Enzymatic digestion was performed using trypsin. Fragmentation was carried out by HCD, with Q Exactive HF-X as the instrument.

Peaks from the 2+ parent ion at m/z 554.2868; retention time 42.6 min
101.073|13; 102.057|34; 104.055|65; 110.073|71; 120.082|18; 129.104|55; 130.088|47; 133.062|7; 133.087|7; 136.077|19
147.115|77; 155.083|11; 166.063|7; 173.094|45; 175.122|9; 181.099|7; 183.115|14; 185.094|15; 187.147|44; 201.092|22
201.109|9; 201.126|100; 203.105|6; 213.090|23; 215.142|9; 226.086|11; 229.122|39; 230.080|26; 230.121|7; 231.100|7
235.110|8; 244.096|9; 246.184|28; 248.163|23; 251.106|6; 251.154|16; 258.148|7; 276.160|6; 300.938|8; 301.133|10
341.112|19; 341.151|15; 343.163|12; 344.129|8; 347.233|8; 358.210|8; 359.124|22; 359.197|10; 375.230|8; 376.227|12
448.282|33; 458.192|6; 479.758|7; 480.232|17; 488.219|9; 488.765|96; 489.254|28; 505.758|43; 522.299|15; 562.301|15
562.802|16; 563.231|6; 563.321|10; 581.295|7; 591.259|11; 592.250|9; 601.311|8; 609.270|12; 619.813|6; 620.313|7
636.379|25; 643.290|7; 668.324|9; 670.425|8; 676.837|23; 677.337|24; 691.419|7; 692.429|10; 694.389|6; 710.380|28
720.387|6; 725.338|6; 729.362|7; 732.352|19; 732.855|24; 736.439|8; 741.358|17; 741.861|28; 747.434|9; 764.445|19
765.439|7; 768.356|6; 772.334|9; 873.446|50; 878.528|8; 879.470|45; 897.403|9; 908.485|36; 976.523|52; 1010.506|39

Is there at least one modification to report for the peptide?
No modifications to list.

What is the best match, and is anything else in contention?
MPDQFLQTK
Confidence: 99%

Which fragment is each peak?
101.073  imm. Q
104.055  imm. M
120.082  imm. F
129.104  y1-H2O
130.088  y1-NH3
147.115  y1
201.109  a2
248.163  y2
341.151  PDQ internal
344.129  b3
358.210  y3-H2O
359.197  y3-NH3
376.227  y3
479.758  y8-H2O 2+
488.219  PDQF internal
488.765  y8 2+
636.379  y5
729.362  PDQFLQ internal
732.352  b6
764.445  y6
879.470  y7
976.523  y8

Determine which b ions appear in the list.
b3 and b6.

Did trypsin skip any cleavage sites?
None present.

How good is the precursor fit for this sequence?
Calc. m/z 554.2788, error +14.4 ppm.

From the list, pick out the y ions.
y1, y2, y3, y5, y6, y7 and y8.